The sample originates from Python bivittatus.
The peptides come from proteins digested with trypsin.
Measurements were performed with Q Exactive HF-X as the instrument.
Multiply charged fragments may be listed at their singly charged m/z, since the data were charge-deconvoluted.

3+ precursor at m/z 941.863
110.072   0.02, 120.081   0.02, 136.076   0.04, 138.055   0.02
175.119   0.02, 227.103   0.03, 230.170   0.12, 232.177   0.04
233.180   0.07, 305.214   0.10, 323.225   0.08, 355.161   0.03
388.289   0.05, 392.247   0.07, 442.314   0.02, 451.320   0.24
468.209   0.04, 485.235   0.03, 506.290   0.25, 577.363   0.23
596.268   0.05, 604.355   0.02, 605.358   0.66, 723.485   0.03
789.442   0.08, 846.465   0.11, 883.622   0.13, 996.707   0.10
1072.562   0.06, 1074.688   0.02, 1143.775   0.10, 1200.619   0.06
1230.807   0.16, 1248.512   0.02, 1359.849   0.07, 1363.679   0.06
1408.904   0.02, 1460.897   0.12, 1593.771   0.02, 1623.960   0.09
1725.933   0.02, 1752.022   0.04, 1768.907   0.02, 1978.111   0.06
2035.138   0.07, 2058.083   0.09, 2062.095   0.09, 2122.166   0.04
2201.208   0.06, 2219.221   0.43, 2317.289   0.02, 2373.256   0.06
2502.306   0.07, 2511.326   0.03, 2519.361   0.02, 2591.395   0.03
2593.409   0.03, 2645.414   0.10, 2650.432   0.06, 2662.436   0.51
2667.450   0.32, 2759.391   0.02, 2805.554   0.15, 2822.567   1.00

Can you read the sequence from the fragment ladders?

The precursor at m/z 941.863 with charge 3+ has a neutral mass of 2822.567 Da.

y ladder (C-terminus first), start = water + proton (19.018):
y1 451.320: +432.302 = K(+304.21)
y2 883.622: +432.302 = K(+304.21)
y3 996.707: +113.085 = L/I
y4 1143.775: +147.068 = F
y5 1230.807: +87.032 = S
y6 1359.849: +129.042 = E
y7 1460.897: +101.048 = T
y8 1623.960: +163.063 = Y
y9 1752.022: +128.062 = Q
y11 1978.111: +226.089 = a mass that would fit E + P
y12 2035.138: +57.027 = G
y13 2122.166: +87.028 = S
y14 2219.221: +97.055 = P
Subtract the last y ion from the whole peptide (MH+): 604.35 = residues left unassigned

Beginning at a proton (1.007), read the b ions from the N-terminus:
b1 392.247: +391.240 = S with the terminal +304.21
b2 506.290: +114.043 = N
b3 605.358: +99.068 = V
b5 789.442: +184.084 = a mass that would fit P + S
b6 846.465: +57.023 = G
b8 1072.562: +226.097 = a mass that would fit E + P
b9 1200.619: +128.057 = Q
b10 1363.679: +163.060 = Y
b12 1593.771: +230.092 = a mass that would fit E + T, or M + V
b 2373.256: +779.485 = residues left unassigned
Subtracting water and the last b ion from MH+: 432.31 = K(+304.21)

These singly charged ions give only part of the sequence: (+304.21)-SNVPSG[226.097]QYTESFLK(+304.21)K(+304.21). L = Leu or Ile.

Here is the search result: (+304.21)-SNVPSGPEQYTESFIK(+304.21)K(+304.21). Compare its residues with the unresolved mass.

226.097: PE, 226.095 by calculation
Calculated mass 2822.564 Da; observed 2822.567 Da.

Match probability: 99%
Peak labels:
imm F 120.081
imm Y 136.076
internal PE 227.103
intact tag 305.214
internal PEQ 355.161
b1 392.247
y2(2+) 442.314
y1 451.320
internal PSGPE 468.209
b2 506.290
a3 577.363
internal PSGPEQ 596.268
b3 605.358
b5 789.442
b6 846.465
y2 883.622
y3 996.707
b8 1072.562
y4 1143.775
b9 1200.619
y5 1230.807
y6 1359.849
b10 1363.679
y7 1460.897
b12 1593.771
y8 1623.960
y9 1752.022
y11 1978.111
y12 2035.138
y13 2122.166
y14-H2O 2201.208
y14 2219.221
b16 2373.256